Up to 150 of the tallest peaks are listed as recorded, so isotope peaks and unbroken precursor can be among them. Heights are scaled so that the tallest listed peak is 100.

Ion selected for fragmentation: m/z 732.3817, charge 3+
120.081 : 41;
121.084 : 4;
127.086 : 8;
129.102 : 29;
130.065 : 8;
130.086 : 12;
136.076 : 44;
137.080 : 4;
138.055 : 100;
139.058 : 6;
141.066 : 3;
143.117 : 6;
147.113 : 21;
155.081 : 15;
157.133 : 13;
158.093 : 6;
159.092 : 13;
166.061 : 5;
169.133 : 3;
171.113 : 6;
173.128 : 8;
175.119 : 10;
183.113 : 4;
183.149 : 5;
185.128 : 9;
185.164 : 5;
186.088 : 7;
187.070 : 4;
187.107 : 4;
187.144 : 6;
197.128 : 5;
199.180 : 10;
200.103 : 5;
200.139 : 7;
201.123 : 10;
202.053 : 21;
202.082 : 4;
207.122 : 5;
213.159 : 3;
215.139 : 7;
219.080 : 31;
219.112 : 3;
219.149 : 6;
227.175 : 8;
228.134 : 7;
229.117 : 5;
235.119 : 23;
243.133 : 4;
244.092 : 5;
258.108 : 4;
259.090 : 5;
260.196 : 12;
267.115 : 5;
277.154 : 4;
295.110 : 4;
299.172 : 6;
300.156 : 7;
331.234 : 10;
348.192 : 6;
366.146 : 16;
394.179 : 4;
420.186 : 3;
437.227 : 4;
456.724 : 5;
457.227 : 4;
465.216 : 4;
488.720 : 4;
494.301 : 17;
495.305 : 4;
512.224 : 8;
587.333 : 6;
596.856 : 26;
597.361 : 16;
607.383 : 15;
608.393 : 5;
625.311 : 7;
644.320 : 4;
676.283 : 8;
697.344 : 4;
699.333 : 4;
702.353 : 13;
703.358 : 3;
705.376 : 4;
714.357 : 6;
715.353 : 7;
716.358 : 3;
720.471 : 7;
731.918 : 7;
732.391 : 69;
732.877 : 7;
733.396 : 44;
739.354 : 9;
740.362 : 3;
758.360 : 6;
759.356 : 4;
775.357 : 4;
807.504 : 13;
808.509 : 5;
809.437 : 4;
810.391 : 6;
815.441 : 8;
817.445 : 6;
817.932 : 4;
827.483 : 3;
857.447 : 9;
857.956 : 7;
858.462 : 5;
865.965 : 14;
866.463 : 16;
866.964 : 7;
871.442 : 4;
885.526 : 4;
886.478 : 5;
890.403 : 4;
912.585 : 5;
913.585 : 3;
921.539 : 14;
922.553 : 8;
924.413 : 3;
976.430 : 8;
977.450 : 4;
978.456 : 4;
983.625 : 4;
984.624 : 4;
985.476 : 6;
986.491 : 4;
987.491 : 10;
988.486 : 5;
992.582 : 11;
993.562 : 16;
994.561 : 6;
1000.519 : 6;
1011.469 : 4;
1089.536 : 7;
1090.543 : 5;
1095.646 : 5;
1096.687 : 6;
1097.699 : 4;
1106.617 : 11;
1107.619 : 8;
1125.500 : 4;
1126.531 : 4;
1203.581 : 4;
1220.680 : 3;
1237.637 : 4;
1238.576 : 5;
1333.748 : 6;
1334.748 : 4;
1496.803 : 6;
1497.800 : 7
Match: AM[Oxidation]FVPHYNLNANSIIYALK
ID confidence: near certain
Mods: oxidation on M2; Molecular formula: C102H155N25O27S; Theoretical neutral mass: 2194.1245 Da; Precursor mass error: -0.6 ppm; Explained intensity: 38%; Bonds covered: 17 of 18; Termini: one end was not made by the enzyme
Matched peaks:
imm(F): 120.08
imm(F) isotope: 121.08
y(1)-H2O: 129.10
y(1)-NH3: 130.09
imm(Y): 136.08
imm(Y) isotope: 137.08
y(1): 147.11
b(2)-CH4SO: 155.08
b(2): 219.08
y(2): 260.20
internal LNA: 299.17
y(3): 331.23
internal IYA: 348.19
b(3): 366.15
internal M[Oxidation]FV: 394.18
b(4): 465.22
b(8)(2+): 488.72
y(4): 494.30
y(4) isotope: 495.31
internal PHYN: 512.22
y(5): 607.38
internal PHYNL: 625.31
b(6): 699.33
y(6): 720.47
internal PHYNLN: 739.35
internal PHYNLN isotope: 740.36
y(7): 807.50
y(7) isotope: 808.51
y(14)(2+): 817.45
y(15)-NH3(2+): 857.45
y(15)-NH3(2+) isotope: 857.96
y(15)-NH3(2+) 2nd isotope: 858.46
y(15)(2+): 865.97
y(15)(2+) isotope: 866.46
y(15)(2+) 2nd isotope: 866.96
y(8): 921.54
b(8): 976.43
y(9): 992.58
b(9): 1089.54
b(9) isotope: 1090.54
y(10): 1106.62
y(10) isotope: 1107.62
b(10): 1203.58
y(12): 1333.75
y(12) isotope: 1334.75
y(13): 1496.80
y(13) isotope: 1497.80

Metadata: The protease here was trypsin. Acquired on Q Exactive HF with HCD.